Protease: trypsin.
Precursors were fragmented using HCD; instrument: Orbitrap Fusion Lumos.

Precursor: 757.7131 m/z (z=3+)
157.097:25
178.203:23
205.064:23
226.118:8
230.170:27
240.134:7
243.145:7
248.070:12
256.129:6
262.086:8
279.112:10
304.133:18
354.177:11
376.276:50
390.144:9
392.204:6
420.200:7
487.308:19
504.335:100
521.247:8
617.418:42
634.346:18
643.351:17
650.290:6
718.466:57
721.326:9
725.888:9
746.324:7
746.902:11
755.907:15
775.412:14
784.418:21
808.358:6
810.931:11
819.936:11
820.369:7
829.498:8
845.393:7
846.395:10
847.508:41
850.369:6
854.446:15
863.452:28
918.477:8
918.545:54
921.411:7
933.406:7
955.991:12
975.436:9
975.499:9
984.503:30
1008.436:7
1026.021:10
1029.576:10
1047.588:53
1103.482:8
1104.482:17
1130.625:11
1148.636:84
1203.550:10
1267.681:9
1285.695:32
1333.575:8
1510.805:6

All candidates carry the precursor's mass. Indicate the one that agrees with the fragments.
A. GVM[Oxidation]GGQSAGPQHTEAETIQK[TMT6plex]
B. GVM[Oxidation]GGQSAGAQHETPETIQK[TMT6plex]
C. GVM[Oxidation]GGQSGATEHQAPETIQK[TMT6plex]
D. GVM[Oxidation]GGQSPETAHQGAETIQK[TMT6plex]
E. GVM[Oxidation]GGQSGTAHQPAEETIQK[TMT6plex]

GVM[Oxidation]GGQSAGPQHTEAETIQK[TMT6plex], labeled A. How many b and y ions match? 19 for A, 14 for B, 13 for C, 12 for D and 12 for E.

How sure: confident
Annotation: 157.097 = b2 | 205.064 = internal-M[Oxidation]G | 226.118 = internal-PQ | 230.170 = cleaved tag | 240.134 = b3-CH4SO | 262.086 = internal-M[Oxidation]GG | 304.133 = b3 | 354.177 = b5-CH4SO | 376.276 = y1 | 390.144 = internal-M[Oxidation]GGQ | 420.200 = internal-GPQH | 487.308 = y2-NH3 | 504.335 = y2 | 617.418 = y3 | 634.346 = y9-H2O^2 | 643.351 = y9^2 | 718.466 = y4 | 746.902 = y11-H2O^2 | 755.907 = y11^2 | 775.412 = y12-H2O^2 | 784.418 = y12^2 | 810.931 = y13-H2O^2 | 819.936 = y13^2 | 829.498 = y5-H2O | 847.508 = y5 | 854.446 = y14-H2O^2 | 863.452 = y14^2 | 918.477 = y15-H2O^2 | 918.545 = y6 | 955.991 = y16^2 | 975.499 = y17-H2O^2 | 984.503 = y17^2 | 1029.576 = y7-H2O | 1047.588 = y7 | 1130.625 = y8-H2O | 1148.636 = y8 | 1267.681 = y9-H2O | 1285.695 = y9 | 1510.805 = y11